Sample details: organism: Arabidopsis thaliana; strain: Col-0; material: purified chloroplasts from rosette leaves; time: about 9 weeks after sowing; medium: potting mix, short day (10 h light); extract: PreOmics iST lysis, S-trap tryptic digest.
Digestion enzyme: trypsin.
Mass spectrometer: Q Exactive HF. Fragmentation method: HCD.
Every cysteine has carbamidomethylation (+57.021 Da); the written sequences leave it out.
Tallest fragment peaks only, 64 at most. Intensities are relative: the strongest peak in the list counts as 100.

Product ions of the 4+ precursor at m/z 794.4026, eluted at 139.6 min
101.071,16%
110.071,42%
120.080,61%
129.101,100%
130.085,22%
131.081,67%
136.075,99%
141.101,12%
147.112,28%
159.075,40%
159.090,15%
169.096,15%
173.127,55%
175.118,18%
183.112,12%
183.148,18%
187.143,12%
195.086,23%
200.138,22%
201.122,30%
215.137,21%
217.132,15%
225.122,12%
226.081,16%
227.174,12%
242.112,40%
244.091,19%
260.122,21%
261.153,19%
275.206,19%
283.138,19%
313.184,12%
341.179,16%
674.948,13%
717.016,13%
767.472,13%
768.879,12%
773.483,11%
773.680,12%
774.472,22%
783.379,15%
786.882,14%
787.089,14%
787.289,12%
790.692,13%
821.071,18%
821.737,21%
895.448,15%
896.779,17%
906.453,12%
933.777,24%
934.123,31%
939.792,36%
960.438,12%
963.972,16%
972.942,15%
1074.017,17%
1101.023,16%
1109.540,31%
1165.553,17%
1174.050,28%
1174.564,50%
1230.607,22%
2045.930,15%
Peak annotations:
- 129.101: y1-H2O
- 136.075: imm Y
- 131.081: a2
- 110.071: imm H
- 242.112: b3-H2O
- 159.075: b2
- 1109.540: y19++
- 147.112: y1
- 1174.050: y20++
- 1230.607: y21++
- 130.085: y1-NH3
- 260.122: b3
- 275.206: y2
- 1074.017: y18++
- 1165.553: y20-NH3++
- 963.972: y16++
- 341.179: b4-H2O
- 1101.023: y19-NH3++
- 895.448: y15++
- 159.090: imm W
Plausible peptides:
#1 SATVENLIEAGYHSWSNLLLRGEDDEKK - 90%
Modifications: none; Monoisotopic mass: 3173.5629 Da; Precursor error: +5.8 ppm; Intensity explained: 44%; Neutral mass: 3173.581 Da